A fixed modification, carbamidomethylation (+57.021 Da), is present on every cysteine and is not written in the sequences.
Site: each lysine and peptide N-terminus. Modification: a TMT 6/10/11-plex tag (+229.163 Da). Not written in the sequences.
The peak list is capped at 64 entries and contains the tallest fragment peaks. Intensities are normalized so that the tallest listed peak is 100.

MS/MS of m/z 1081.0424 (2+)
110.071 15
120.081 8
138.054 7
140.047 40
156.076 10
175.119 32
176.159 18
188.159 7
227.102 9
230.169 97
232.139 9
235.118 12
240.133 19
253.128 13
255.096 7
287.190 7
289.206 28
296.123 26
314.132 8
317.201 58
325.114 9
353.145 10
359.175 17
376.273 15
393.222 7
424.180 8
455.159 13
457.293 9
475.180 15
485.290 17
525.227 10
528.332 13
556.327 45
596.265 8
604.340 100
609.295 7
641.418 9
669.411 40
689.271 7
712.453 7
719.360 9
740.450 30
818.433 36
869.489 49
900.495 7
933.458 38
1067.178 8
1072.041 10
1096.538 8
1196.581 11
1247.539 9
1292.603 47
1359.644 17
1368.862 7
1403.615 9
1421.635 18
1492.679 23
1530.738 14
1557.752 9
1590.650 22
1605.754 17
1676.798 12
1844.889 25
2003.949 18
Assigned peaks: 175.119 y1 +R | 604.340 y6 | 719.360 y7 +D | 818.433 y8 +V | 933.458 y9 +D | 1292.603 y12 +PFD | 1421.635 y13 +E | 1492.679 y14 +A | 1605.754 y15 +I | 1676.798 y16 +A | 1844.889 y18 +PA | 317.201 b1 +S | 485.290 b3 +PA | 556.327 b4 +A | 669.411 b5 +I | 740.450 b6 +A | 869.489 b7 +E | 1557.752 b13 | 289.206 a1 | 457.293 a3 | 528.332 a4 | 641.418 a5 | 712.453 a6 | 1072.041 precursor-H2O 2+ | 227.102 EP internal | 240.133 PAA internal | 475.180 PFDD internal | 689.271 PFDDVD internal | 120.081 F immonium | 230.169 intact tag
Shortlist: {"SPAAIAEPFDDVDGLSTAR": "highly likely, 90%"}
PTMs: only the fixed ones
Elemental formula: C91[13C]4H150N23[15N]O33
Calculated monoisotopic mass: 2160.0902 Da
Precursor mass error: -9.2 ppm
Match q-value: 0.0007
Taxon: Nematostella vectensis
Order not shown by the fragments: P2-A3, P8-D10, G14-A18

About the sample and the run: Species: Nematostella vectensis. The peptides come from proteins digested with trypsin. Source instrument: Q Exactive.